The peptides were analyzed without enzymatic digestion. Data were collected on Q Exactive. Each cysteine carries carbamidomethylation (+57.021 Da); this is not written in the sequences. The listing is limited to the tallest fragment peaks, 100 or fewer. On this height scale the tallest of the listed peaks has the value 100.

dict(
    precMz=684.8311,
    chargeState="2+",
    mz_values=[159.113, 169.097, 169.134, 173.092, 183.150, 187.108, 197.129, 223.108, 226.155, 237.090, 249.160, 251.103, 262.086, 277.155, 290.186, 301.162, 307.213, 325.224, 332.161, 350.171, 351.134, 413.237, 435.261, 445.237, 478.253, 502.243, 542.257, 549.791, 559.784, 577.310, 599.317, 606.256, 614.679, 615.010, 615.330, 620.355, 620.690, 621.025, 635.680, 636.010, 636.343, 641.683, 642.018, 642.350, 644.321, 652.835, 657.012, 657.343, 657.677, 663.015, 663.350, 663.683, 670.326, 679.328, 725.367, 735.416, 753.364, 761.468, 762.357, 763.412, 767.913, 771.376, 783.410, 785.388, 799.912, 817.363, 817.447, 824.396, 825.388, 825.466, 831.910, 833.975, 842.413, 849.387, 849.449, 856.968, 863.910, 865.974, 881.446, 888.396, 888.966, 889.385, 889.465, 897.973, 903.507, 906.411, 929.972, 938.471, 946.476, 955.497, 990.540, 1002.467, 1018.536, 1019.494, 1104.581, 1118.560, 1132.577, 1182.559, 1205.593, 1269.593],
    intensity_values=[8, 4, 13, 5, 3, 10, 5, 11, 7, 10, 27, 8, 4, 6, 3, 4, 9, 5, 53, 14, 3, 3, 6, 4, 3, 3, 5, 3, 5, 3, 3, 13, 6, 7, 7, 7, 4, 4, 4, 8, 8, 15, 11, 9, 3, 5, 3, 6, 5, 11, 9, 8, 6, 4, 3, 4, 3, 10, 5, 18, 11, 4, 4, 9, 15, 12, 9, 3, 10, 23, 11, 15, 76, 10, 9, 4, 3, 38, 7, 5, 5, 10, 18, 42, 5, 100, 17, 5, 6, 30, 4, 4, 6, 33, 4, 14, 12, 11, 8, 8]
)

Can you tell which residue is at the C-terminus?
It is alanine (A).

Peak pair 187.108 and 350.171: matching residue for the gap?
A residue mass of 163.063, that of tyrosine (Y), matches the observed gap of 163.063.

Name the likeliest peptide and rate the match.
VSYIGSRPASNM(ox)A
Certainty: 0.99

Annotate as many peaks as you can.
a2 (159.11), b2-H2O (169.10), y2-CH4SO (173.09), b2 (187.11), y2 (237.09), int GSR (301.16), b3-H2O (332.16), b3 (350.17), y3 (351.13), y6-CH4SO (542.26), y6 (606.26), precursor-CH4SO++ (652.84), a7 (735.42), y7 (762.36), b7 (763.41), y8-CH4SO (785.39), y9-CH4SO (842.41), y8 (849.39), y9-H2O (888.40), y9-NH3 (889.39), y9 (906.41), y10-CH4SO (955.50), a10 (990.54), y10-NH3 (1002.47), b10 (1018.54), y10 (1019.49), a11 (1104.58), y11-CH4SO (1118.56), b11 (1132.58), y11 (1182.56), y12-CH4SO (1205.59), y12 (1269.59)

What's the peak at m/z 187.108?
At m/z 187.108 the ion is b2, which denotes the first 2 residues (VS), charge 1+.

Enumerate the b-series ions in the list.
b2, b3, b7, b10 and b11.

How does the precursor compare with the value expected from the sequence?
The error is -2.0 ppm, given a calculated m/z of 684.8325.

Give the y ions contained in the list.
y2, y3, y6, y7, y8, y9, y10, y11 and y12.